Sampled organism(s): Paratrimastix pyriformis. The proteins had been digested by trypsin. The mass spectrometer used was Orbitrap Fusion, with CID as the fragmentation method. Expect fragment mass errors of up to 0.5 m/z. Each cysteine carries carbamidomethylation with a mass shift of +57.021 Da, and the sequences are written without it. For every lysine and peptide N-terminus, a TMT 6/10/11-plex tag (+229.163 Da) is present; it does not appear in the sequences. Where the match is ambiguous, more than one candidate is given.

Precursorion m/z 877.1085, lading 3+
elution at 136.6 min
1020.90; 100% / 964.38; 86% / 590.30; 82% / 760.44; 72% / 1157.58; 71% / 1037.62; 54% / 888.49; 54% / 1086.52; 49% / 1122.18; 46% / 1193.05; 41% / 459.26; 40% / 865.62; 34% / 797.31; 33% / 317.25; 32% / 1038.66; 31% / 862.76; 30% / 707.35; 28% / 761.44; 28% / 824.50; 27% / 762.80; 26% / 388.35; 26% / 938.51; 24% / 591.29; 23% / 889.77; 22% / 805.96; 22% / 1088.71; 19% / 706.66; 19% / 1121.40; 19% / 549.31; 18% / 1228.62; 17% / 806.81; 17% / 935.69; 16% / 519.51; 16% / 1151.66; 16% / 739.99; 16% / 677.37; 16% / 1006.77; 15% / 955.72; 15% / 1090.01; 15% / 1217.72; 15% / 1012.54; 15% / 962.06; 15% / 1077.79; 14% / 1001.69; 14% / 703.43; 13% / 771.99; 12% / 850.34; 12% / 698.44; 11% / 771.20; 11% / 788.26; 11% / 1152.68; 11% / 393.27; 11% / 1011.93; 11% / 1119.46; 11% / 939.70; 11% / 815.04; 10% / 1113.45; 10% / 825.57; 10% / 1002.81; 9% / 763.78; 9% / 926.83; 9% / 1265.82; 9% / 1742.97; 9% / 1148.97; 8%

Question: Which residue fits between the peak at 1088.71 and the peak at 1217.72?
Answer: The gap equals 129.01 and corresponds to glutamate (E), which has a residue mass of 129.04.

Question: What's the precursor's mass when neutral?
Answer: The value is 2628.304 Da, the product of (m/z − 1.00728) and 3.

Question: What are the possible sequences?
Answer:
  YGVGAFNVNNM(ox)ESLQGIMAAAAR (near certain)

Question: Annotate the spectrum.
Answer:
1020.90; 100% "b_17²⁺" / 964.38; 86% "b_16²⁺" / 590.30; 82% "y_6" / 760.44; 72% "y_8" / 1157.58; 71% "none" / 1037.62; 54% "b_8" / 888.49; 54% "y_9" / 1086.52; 49% "b_18²⁺" / 1122.18; 46% "none" / 1193.05; 41% "b_21²⁺" / 459.26; 40% "y_5" / 865.62; 34% "none" / 797.31; 33% "y_15²⁺" / 317.25; 32% "y_3" / 1038.66; 31% "b_8+i" / 862.76; 30% "b_14-H2O²⁺" / 707.35; 28% "none" / 761.44; 28% "y_8+i" / 824.50; 27% "b_6" / 762.80; 26% "none" / 388.35; 26% "y_4" / 938.51; 24% "b_7" / 591.29; 23% "y_6+i" / 889.77; 22% "none" / 805.96; 22% "b_13-H2O²⁺" / 1088.71; 19% "y_11" / 706.66; 19% "none" / 1121.40; 19% "none" / 549.31; 18% "b_3" / 1228.62; 17% "none" / 806.81; 17% "none" / 935.69; 16% "b_15²⁺" / 519.51; 16% "b_8²⁺" / 1151.66; 16% "b_9" / 739.99; 16% "y_14²⁺" / 677.37; 16% "b_5" / 1006.77; 15% "none" / 955.72; 15% "none" / 1090.01; 15% "none" / 1217.72; 15% "y_12" / 1012.54; 15% "y_19²⁺" / 962.06; 15% "none" / 1077.79; 14% "none" / 1001.69; 14% "y_10" / 703.43; 13% "y_7" / 771.99; 12% "none" / 850.34; 12% "none" / 698.44; 11% "none" / 771.20; 11% "none" / 788.26; 11% "none" / 1152.68; 11% "b_9+i" / 393.27; 11% "b_1" / 1011.93; 11% "none" / 1119.46; 11% "y_22²⁺" / 939.70; 11% "b_7+i" / 815.04; 10% "b_13²⁺" / 1113.45; 10% "none" / 825.57; 10% "b_6+i" / 1002.81; 9% "y_10+i" / 763.78; 9% "none" / 926.83; 9% "none" / 1265.82; 9% "none" / 1742.97; 9% "none" / 1148.97; 8% "none"

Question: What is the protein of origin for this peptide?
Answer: fructose-bisphosphate aldolase (FBA, A0SNW9), residues 18 to 40.

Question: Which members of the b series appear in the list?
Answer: b1, b3, b5, b6, b7, b8, b9, b13, b15, b16, b17, b18 and b21.

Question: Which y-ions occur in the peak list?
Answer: y3, y4, y5, y6, y7, y8, y9, y10, y11, y12, y14, y15, y19 and y22.